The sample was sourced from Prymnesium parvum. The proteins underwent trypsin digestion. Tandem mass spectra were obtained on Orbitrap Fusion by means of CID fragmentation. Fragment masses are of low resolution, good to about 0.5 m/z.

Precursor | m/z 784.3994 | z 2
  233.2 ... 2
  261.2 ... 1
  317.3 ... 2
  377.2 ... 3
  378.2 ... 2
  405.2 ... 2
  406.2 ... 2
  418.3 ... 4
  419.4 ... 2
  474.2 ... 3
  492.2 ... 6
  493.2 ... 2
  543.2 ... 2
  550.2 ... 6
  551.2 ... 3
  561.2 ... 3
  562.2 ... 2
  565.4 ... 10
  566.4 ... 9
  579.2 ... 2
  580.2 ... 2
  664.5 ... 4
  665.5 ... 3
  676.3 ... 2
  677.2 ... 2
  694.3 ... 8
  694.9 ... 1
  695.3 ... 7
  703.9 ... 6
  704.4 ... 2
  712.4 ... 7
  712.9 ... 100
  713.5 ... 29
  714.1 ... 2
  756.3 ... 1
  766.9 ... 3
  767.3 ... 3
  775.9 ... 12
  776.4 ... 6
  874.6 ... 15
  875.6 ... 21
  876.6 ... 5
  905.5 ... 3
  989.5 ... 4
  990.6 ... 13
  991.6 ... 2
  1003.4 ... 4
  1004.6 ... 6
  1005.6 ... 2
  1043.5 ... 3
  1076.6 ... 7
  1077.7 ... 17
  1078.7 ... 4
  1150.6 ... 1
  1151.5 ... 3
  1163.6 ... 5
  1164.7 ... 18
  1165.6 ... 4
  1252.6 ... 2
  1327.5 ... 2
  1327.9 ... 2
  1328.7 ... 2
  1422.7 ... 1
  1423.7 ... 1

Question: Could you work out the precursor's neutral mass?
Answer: 1566.784 Da; that is (m/z − 1.00728) times 2.

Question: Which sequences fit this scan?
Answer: GSPYSSDPIVFTGLK
Confidence: almost certain

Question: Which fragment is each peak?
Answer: [(317.3, "y3"), (418.3, "y4"), (565.4, "y5"), (664.5, "y6"), (874.6, "y8"), (989.5, "y9"), (1076.6, "y10"), (1163.6, "y11"), (712.4, "y13^2+"), (405.2, "b4"), (492.2, "b5"), (579.2, "b6"), (694.3, "b7"), (1003.4, "b10"), (1150.6, "b11"), (474.2, "b5-H2O"), (561.2, "b6-H2O"), (676.3, "b7-H2O"), (377.2, "a4"), (493.2, "b5 isotope")]

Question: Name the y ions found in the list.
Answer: y3, y4, y5, y6, y8, y9, y10, y11 and y13.

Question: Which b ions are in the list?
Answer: b4, b5, b6, b7, b10 and b11.

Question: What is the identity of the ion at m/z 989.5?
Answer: Assignment for m/z 989.5: y9, i.e. the last 9 residues (DPIVFTGLK), charge 1+.